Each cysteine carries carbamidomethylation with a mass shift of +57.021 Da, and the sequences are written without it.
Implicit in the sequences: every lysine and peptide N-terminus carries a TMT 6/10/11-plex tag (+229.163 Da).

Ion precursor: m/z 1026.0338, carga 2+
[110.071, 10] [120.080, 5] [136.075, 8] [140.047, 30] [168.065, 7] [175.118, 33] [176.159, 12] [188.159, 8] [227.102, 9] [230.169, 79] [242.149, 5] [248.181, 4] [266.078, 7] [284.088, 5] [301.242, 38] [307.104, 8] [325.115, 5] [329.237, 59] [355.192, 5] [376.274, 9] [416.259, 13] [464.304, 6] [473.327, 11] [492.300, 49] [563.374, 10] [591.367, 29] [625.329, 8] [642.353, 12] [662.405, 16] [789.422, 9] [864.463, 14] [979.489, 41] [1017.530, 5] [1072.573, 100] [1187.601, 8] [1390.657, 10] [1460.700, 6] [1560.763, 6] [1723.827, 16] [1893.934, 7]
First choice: VYVASDDPSVFPELQR
P(correct): 99%
PTMs: only the fixed ones; Theoretical neutral mass: 2050.0574 Da; Precursor mass error: -2.1 ppm; Backbone bonds with an ion: 10 of 15; Protein match: Alpha-(1,6)-fucosyltransferase (NEMVEDRAFT_v1g164114, A7RY92); Protein's organism: Nematostella vectensis; Measured neutral mass: 2050.053 Da; Order not shown by the fragments: S5-D6, P8-V10, P12-E13, L14-Q15
Ion assignments: 120.080 [F immonium] | 136.075 [Y immonium] | 175.118 [y1] | 227.102 [int PE] | 230.169 [cleaved tag] | 242.149 [int LQ] | 301.242 [a1] | 329.237 [b1] | 416.259 [y3] | 464.304 [a2] | 492.300 [b2] | 563.374 [a3] | 591.367 [b3] | 625.329 [y5-NH3] | 642.353 [y5] | 662.405 [b4] | 789.422 [y6] | 864.463 [b6] | 979.489 [b7] | 1072.573 [y9] | 1187.601 [y10] | 1460.700 [y13]

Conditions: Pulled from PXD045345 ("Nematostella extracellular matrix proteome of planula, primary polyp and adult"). The sample is from Nematostella vectensis. The sample: material: decellularized mesoglea (extracellular matrix). The proteins were cleaved with trypsin. For these measurements the instrument was Q Exactive.